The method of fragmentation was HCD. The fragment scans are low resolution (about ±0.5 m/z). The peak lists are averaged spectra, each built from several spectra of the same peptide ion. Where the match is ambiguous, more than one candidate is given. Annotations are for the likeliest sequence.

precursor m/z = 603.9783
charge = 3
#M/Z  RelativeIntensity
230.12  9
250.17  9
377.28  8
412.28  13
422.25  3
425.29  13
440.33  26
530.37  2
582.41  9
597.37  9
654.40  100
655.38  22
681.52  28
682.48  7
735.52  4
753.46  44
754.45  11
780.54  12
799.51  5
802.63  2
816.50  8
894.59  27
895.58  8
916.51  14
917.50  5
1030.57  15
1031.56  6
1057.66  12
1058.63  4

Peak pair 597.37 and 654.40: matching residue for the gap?
Gap 57.03: glycine (G), residue mass 57.02.

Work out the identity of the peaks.
425.29 (y3 +MFK) | 597.37 (y5 +GD) | 654.40 (y6 +G) | 753.46 (y7 +V) | 377.28 (y7^2) | 916.51 (y8 +Y) | 1030.57 (y9 +N) | 582.41 (b6) | 681.52 (b7 +V) | 780.54 (b8 +V) | 894.59 (b9 +N) | 1057.66 (b10 +Y) | 735.52 (y7-18) | 655.38 (y6+i) | 682.48 (b7+i) | 754.45 (y7+i) | 895.58 (b9+i) | 917.50 (y8+i) | 1031.56 (y9+i) | 1058.63 (b10+i)

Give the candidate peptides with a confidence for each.
KIPADGVVNYVGGDMFK (near certain)